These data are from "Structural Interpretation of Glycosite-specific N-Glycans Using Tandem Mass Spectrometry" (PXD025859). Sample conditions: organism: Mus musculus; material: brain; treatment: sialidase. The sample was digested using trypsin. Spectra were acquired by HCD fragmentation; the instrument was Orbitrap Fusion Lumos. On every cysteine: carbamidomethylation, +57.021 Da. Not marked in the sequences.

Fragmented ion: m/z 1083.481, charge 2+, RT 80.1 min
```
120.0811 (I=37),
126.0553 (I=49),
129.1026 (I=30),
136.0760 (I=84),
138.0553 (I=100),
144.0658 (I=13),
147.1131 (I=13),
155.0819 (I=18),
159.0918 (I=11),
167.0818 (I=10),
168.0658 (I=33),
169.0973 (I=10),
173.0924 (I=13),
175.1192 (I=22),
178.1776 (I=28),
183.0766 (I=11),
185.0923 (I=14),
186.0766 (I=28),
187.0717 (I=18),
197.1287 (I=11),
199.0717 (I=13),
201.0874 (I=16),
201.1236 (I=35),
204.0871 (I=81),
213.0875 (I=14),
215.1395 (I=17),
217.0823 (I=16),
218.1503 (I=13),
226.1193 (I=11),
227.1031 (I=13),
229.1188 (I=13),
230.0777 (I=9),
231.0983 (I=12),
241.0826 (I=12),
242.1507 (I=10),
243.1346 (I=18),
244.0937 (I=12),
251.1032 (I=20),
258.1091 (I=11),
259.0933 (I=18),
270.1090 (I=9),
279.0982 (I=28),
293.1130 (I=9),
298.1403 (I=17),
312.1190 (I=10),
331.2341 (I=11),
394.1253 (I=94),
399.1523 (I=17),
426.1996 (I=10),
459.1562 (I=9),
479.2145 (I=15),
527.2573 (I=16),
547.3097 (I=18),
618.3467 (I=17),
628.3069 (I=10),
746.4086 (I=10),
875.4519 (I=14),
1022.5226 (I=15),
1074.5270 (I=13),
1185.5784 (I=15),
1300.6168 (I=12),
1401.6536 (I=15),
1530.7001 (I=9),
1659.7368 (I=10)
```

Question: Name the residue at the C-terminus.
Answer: Lysine, symbol K.

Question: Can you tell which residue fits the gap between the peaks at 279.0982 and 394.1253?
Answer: Delta = 115.0271; match: aspartate (D) (residue mass 115.0269).

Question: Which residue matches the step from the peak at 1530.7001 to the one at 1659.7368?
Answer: A gap of 129.0367 fits glutamate (E), residue mass 129.0426.

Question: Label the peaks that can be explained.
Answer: y1 +K 147.1131 | y2 +A 218.1503 | y3 +L 331.2341 | y5 +SE 547.3097 | y6 +A 618.3467 | y7 +Q 746.4086 | y8 +Q[Deamidated] 875.4519 | y9 +F 1022.5226 | y10 +Y 1185.5784 | y11 +N[Deamidated] 1300.6168 | y12 +T 1401.6536 | y13 +E 1530.7001 | y14 +E 1659.7368 | b2 +YD 279.0982 | b3 +D 394.1253 | y1-H2O 129.1026 | y2-NH3 201.1236 | a2 251.1032 | imm(F) 120.0811 | imm(Y) 136.0760

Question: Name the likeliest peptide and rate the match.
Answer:
* YDDIEETN[Deamidated]YFQ[Deamidated]QASELAK - 0.95

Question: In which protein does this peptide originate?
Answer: NADH-ubiquinone oxidoreductase 75 kDa subunit, mitochondrial (Ndufs1, Q91VD9, Mus musculus), residues 656 to 673.

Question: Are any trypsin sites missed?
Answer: It has none.